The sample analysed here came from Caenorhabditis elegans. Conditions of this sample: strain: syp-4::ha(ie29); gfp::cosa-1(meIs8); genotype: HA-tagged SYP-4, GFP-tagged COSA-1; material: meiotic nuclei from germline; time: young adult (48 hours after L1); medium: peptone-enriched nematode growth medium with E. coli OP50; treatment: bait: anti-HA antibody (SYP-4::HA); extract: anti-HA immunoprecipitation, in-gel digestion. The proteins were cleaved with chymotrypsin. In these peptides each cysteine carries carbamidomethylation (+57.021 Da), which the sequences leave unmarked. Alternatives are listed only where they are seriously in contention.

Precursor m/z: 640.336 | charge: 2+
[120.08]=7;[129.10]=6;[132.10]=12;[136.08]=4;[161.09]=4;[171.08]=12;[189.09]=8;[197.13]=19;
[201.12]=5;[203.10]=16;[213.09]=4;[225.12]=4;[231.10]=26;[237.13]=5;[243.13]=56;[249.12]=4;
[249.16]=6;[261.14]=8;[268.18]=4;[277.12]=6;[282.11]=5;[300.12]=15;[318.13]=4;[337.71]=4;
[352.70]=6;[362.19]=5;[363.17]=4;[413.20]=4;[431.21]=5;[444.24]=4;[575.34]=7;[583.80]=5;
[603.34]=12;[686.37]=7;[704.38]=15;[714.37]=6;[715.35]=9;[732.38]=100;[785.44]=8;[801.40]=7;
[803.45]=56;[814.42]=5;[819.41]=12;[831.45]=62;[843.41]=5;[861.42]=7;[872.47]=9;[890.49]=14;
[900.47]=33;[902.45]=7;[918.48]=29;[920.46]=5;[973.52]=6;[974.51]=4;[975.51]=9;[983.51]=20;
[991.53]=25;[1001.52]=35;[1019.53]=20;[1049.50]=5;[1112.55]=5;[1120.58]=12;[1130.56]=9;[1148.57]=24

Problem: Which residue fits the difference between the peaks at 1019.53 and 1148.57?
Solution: The difference is 129.04, which corresponds to glutamate (E), residue mass 129.04.

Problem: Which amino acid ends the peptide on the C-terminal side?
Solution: It is leucine or isoleucine (L/I).

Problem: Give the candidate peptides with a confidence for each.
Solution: KRNGFEVSTEL
Probability correct: 99%
Alternatives: none

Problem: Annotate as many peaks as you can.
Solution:
732.38  b6
831.45  b7
243.13  y2-H2O
803.45  a7
1001.52  b9-H2O
900.47  b8-H2O
918.48  b8
231.10  internal TE
991.53  a9
1148.57  b10
1019.53  b9
203.10  internal TE-CO
300.12  internal STE-H2O
704.38  a6
890.49  a8
1120.58  a10
171.08  internal ST-H2O
132.10  y1
603.34  b5
1130.56  b10-H2O
715.35  b6-NH3
189.09  internal ST
261.14  y2
575.34  a5
120.08  imm. F
277.12  internal FE
714.37  b6-H2O
431.21  y4-H2O
362.19  y3
814.42  b7-NH3
161.09  internal ST-CO
213.09  internal TE-H2O
318.13  internal STE
249.12  internal FE-CO
268.18  b2-NH3

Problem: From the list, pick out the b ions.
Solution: b5, b6, b7, b8, b9 and b10.